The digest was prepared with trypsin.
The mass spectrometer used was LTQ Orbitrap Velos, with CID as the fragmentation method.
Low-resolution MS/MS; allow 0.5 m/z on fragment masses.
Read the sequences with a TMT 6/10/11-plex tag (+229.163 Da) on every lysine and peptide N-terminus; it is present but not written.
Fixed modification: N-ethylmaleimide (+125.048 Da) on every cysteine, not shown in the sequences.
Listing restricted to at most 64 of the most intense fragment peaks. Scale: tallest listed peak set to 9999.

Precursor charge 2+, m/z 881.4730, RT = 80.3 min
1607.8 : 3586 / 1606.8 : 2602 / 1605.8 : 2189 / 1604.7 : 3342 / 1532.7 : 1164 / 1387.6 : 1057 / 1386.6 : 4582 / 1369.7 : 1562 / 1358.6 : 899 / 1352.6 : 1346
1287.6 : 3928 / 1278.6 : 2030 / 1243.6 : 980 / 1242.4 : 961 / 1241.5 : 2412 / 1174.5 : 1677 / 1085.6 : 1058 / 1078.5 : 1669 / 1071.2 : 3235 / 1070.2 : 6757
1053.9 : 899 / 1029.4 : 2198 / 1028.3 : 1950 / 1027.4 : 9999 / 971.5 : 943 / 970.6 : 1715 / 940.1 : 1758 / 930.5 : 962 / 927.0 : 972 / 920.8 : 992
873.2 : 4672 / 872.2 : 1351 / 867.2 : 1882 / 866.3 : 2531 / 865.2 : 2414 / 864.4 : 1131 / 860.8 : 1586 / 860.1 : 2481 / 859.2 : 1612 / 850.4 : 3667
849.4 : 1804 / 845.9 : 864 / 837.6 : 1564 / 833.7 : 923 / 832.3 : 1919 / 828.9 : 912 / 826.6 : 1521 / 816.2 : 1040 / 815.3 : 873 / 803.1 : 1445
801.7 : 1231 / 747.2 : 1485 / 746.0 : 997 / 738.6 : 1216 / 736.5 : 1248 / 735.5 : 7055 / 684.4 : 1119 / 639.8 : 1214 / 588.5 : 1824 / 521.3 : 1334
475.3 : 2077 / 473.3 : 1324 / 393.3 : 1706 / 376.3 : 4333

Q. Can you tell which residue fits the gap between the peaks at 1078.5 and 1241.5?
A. The gap comes to 163.0. The residue that fits is tyrosine (Y), residue mass 163.1.

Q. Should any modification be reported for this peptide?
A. None to report.

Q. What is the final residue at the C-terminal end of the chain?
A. K, that is, lysine.

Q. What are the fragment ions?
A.
376.3: y1
475.3: y2
588.5: y3
735.5: y4
850.4: y5
1078.5: y6
1241.5: y7
1369.7: y8
393.3: b1
521.3: b2
684.4: b3
1027.4: b5
1174.5: b6
1287.6: b7
1386.6: b8
1352.6: y8-NH3
1358.6: a8
736.5: y4 iso1
1028.3: b5 iso1
1242.4: y7 iso1
1387.6: b8 iso1

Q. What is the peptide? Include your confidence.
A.
#1 YQYCDFLVK | 0.99

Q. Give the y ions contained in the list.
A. y1, y2, y3, y4, y5, y6, y7 and y8.

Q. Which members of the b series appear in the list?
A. b1, b2, b3, b5, b6, b7 and b8.

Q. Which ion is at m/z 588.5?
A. That's y3 at m/z 588.5, in other words the last 3 residues (LVK), charge 1+.

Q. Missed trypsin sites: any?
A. Zero.